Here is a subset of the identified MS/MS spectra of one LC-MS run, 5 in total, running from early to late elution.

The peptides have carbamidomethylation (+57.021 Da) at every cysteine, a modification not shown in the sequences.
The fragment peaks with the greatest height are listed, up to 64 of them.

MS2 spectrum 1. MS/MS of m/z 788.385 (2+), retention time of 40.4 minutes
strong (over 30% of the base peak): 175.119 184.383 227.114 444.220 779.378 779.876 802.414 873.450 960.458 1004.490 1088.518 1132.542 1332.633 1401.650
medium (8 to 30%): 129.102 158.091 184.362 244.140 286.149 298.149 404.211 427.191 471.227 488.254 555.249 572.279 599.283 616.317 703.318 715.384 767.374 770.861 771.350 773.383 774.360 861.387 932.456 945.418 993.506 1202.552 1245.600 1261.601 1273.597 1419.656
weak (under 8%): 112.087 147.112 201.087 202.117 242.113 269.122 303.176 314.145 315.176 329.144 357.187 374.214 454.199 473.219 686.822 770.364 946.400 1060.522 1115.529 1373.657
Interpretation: SRAEQMASVQNAQR
Probability correct: 99%
Next best: none in contention
Share of listed intensity explained: 79% | Protein: Tight junction protein 2 (TJP2, Q9UDY2) | Residues: 663-676
What each peak is:
y1	175.119
y2	303.176
y3	374.214
y4	488.254
y5	616.317
y6	715.384
y7	802.414
y8	873.450
y9	1004.490
y10	1132.542
y11	1261.601
y12	1332.633
b2	244.140
b3	315.176
b4	444.220
b5	572.279
b6	703.318
b7	774.360
b8	861.387
b9	960.458
b10	1088.518
b11	1202.552
b12	1273.597
b13	1401.650
y1-NH3	158.091
y2-NH3	286.149
y3-NH3	357.187
y4-NH3	471.227
y5-NH3	599.283
y10-NH3	1115.529
b2-NH3	227.114
b3-NH3	298.149
b4-NH3	427.191
b5-NH3	555.249
a9	932.456
a10	1060.522
a12	1245.600
a13	1373.657
precursor-H2O 2+	779.378
precursor-NH3 2+	779.876
internal AE	201.087
internal QNA	314.145
internal AEQ	329.144
R-NH3 immonium	112.087

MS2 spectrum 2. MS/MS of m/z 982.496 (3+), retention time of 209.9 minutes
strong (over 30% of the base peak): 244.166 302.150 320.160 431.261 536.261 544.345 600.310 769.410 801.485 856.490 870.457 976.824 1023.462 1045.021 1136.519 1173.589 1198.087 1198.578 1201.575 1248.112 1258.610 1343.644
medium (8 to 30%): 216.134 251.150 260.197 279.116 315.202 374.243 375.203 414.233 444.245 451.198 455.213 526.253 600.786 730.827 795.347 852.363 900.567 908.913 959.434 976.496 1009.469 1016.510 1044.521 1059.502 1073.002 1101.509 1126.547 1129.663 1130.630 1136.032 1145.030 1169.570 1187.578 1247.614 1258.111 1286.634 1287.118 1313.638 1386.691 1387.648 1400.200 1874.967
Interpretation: RITNDAREDEMEENLTQVGSILGNLK
Probability correct: 99%
Next best: none in contention
Share of listed intensity explained: 52% | Protein: Synaptosomal-associated protein 23 (SNAP23, O00161) | Residues: 142-167
What each peak is:
y2	260.197
y3	374.243
y4	431.261
y4 2+	216.134
y5	544.345
y8	801.485
y9	900.567
y11	1129.663
y17	1874.967
y21 2+	1173.589
b5	600.310
b7 2+	414.233
b9 2+	536.261
b10 2+	600.786
b12 2+	730.827
b13 2+	795.347
b14 2+	852.363
b15 2+	908.913
b16 2+	959.434
b17 2+	1023.462
b18 2+	1073.002
b19 2+	1101.509
b20 2+	1145.030
b21 2+	1201.575
b22 2+	1258.111
b23 2+	1286.634
b24 2+	1343.644
b25 2+	1400.200
y25-NH3 2+	1386.691
b20-H2O 2+	1136.032
b20-NH3 2+	1136.519
precursor-H2O 3+	976.496
precursor-NH3 3+	976.824
b22 2+ isotope	1258.610

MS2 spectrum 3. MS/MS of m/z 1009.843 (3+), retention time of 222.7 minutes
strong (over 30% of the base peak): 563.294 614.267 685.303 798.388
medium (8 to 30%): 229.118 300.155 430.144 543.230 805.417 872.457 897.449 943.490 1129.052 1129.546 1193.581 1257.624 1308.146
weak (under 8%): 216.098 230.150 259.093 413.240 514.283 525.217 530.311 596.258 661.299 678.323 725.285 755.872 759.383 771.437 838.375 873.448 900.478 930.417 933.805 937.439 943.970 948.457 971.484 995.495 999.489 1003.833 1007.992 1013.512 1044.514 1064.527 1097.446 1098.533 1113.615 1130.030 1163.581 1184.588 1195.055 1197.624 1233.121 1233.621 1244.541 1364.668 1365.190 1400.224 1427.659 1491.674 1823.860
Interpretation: VEALTKEELEFEVPFRDLGFN[Deamidated]GAPYR
Probability correct: 99%
Next best: none in contention
Share of listed intensity explained: 39% | Protein: FACT complex subunit SPT16 (SUPT16H, Q9Y5B9) | Residues: 787-812
What each peak is:
y5	563.294
y6	678.323
y9	995.495
y13 2+	755.872
y14 2+	805.417
y17 2+	1007.992
y18 2+	1064.527
y19 2+	1129.052
y20 2+	1193.581
y21 2+	1257.624
y22 2+	1308.146
y23 2+	1364.668
y24 2+	1400.224
y24 3+	933.805
b2	229.118
b3	300.155
b4	413.240
b5	514.283
b7	771.437
b8	900.478
b13 2+	759.383
b21 2+	1233.121
y6-NH3	661.299
y17-NH3 2+	999.489
y20-H2O 2+	1184.588
b15-H2O 2+	872.457
precursor-H2O 3+	1003.833
y19 2+ isotope	1129.546
b21 2+ isotope	1233.621

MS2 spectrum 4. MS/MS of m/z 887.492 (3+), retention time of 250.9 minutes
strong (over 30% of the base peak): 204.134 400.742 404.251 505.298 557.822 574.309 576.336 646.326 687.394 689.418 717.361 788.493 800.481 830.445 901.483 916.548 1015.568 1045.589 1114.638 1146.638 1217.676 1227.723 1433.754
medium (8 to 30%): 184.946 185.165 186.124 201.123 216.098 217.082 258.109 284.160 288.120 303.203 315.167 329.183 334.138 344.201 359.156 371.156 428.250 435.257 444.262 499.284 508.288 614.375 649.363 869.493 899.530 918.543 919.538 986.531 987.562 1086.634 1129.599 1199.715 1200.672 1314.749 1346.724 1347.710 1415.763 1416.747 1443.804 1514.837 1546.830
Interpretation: RAAFQIISQVISEATEQVLATTVGK
Probability correct: 99%
Next best: none in contention
Share of listed intensity explained: 78% | Protein: A-kinase anchor protein 1, mitochondrial (AKAP1, Q92667) | Residues: 346-370
What each peak is:
y2	204.134
y3	303.203
y4	404.251
y5	505.298
y6	576.336
y7	689.418
y8	788.493
y9	916.548
y10	1045.589
y11	1146.638
y12	1217.676
y13	1346.724
y14	1433.754
y15	1546.830
b5	574.309
b6	687.394
b6 2+	344.201
b7	800.481
b7 2+	400.742
b8 2+	444.262
b9	1015.568
b9 2+	508.288
b10	1114.638
b10 2+	557.822
b11	1227.723
b12	1314.749
b13	1443.804
b14	1514.837
b18 2+	986.531
y2-H2O	186.124
b8-H2O	869.493
b8-H2O 2+	435.257
b9-H2O 2+	499.284
b12-NH3 2+	649.363
internal IS	201.123
internal SQ	216.098
internal SE	217.082
internal EQ	258.109
internal SEA	288.120
internal SQV	315.167
internal ISQ	329.183
internal TEQ	359.156
internal ISQV	428.250

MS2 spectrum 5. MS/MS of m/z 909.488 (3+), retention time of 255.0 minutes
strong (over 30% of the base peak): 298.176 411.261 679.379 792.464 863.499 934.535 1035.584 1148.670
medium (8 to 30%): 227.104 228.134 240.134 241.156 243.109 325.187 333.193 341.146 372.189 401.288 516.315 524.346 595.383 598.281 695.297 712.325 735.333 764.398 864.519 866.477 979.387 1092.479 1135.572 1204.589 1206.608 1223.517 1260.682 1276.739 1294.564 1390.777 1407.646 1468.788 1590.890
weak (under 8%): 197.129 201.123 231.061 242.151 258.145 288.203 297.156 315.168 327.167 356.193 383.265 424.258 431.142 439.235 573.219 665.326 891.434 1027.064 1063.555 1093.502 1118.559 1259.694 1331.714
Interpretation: GSLNPENPVQVSINQLTAAIYDLLR at M+1
Probability correct: 90%
Next best: none in contention
Share of listed intensity explained: 61% | Protein: Phosphatidylinositol 4-phosphate 3-kinase C2 domain-containing subunit alpha (PIK3C2A, O00443) | Residues: 633-657
What each peak is:
y2	288.203
y3	401.288
y4	516.315
y5	679.379
y6	792.464
y7	863.499
y8	934.535
y9	1035.584
y10	1148.670
y11	1276.739
y12	1390.777
y14	1590.890
b3	258.145
b4	372.189
b6	598.281
b7	712.325
b11	1135.572
y11-NH3	1259.694
b3-H2O	240.134
b7-NH3	695.297
b11-NH3	1118.559
b12-H2O	1204.589
internal PV	197.129
internal SL	201.123
internal PE	227.104
internal LN	228.134
internal QL	242.151
internal NQ	243.109
internal SLN-H2O	297.156
internal SLN	315.168
internal LNP	325.187
internal NPE	341.146
internal INQ	356.193
internal PVQV	424.258
internal PENPVQ	665.326

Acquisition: Sample source (organism): Homo sapiens. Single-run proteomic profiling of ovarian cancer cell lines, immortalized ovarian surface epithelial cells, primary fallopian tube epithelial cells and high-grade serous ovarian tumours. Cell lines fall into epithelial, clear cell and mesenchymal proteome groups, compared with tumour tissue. Sample details: material: high-grade serous ovarian tumour tissue; clinical group: high-grade serous ovarian cancer. Proteolysis was carried out with trypsin. Fragmented using HCD.